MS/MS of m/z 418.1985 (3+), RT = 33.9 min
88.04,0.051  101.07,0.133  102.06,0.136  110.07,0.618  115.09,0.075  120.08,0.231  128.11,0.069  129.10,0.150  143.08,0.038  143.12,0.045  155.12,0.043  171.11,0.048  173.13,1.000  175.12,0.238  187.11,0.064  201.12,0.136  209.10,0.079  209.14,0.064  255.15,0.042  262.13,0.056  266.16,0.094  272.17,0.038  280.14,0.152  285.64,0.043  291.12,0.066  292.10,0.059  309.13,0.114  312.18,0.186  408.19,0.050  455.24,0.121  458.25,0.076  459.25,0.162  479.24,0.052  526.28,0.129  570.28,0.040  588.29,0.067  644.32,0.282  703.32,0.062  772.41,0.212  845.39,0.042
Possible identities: {"GNHVAADEFHR": "high, 99%"}
Mods: none
Intensity explained: 40%
Backbone bonds with an ion: 8 of 10
Protein match: Uncharacterized protein (LtaPh_3431100, A0A640KRZ0)
Location: 287-297
Organism: Leishmania tarentolae
Neutral mass: 1251.574 Da
Order not shown by the fragments: G1-H3
Labelled peaks:
88.04,0.051 [imm(D)]  101.07,0.133 [unknown]  102.06,0.136 [imm(E)]  110.07,0.618 [imm(H)]  115.09,0.075 [unknown]  120.08,0.231 [imm(F)]  128.11,0.069 [unknown]  129.10,0.150 [unknown]  143.08,0.038 [unknown]  143.12,0.045 [unknown]  155.12,0.043 [unknown]  171.11,0.048 [unknown]  173.13,1.000 [unknown]  175.12,0.238 [y1]  187.11,0.064 [unknown]  201.12,0.136 [unknown]  209.10,0.079 [unknown]  209.14,0.064 [unknown]  255.15,0.042 [unknown]  262.13,0.056 [unknown]  266.16,0.094 [unknown]  272.17,0.038 [unknown]  280.14,0.152 [unknown]  285.64,0.043 [y4-H2O++]  291.12,0.066 [b3-H2O]  292.10,0.059 [b3-NH3]  309.13,0.114 [b3]  312.18,0.186 [y2]  408.19,0.050 [unknown]  455.24,0.121 [unknown]  458.25,0.076 [unknown]  459.25,0.162 [y3]  479.24,0.052 [b5]  526.28,0.129 [unknown]  570.28,0.040 [y4-H2O]  588.29,0.067 [y4]  644.32,0.282 [unknown]  703.32,0.062 [y5]  772.41,0.212 [unknown]  845.39,0.042 [y7]

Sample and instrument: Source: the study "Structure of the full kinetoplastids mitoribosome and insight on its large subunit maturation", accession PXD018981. Organisms in this study: Leishmania tarentolae and Trypanosoma cruzi cruzi. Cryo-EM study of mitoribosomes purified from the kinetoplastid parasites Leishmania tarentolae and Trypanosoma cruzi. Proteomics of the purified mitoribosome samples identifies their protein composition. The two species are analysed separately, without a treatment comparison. Protease: trypsin. MS instrument: Q Exactive | fragmentation: HCD.